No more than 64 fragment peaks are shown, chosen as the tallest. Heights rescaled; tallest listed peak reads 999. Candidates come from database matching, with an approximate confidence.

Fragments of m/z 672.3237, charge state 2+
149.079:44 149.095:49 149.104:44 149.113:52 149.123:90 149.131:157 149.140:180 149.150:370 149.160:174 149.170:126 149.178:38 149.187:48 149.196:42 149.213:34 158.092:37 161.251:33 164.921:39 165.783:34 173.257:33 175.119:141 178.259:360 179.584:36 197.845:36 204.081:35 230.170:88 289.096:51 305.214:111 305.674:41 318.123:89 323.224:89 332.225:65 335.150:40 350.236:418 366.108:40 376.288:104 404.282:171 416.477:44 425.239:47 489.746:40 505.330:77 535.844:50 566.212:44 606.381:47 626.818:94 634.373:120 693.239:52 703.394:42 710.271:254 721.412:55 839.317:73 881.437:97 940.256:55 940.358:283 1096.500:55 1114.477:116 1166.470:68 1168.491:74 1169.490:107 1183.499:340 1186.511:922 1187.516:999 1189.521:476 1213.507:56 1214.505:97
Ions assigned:
y1 175.119
y2 335.150
y5 710.271
y6 839.317
y7 940.358
b1 404.282
b2 505.330
b3 634.373
b4 721.412
b5 881.437
y1-NH3 158.092
y2-NH3 318.123
y5-NH3 693.239
b4-H2O 703.394
a1 376.288
a3 606.381
whole tag 305.214
Match: [+304.2071]-VTESC[+57.0215]QC[+57.0215]R (almost certain)
Formula: C46[13C]7H91N15[15N]2O19S2; Error: +2.6 ppm; Intensity explained: 22%; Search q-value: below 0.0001; Taxon: Mus musculus; Measured neutral mass: 1342.633 Da

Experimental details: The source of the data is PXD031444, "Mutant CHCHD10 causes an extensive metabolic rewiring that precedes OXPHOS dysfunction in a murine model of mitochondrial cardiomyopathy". organism=Mus musculus. Sample conditions: material: heart. Protease used: trypsin. Fragmentation: HCD; instrument: Orbitrap Fusion Lumos.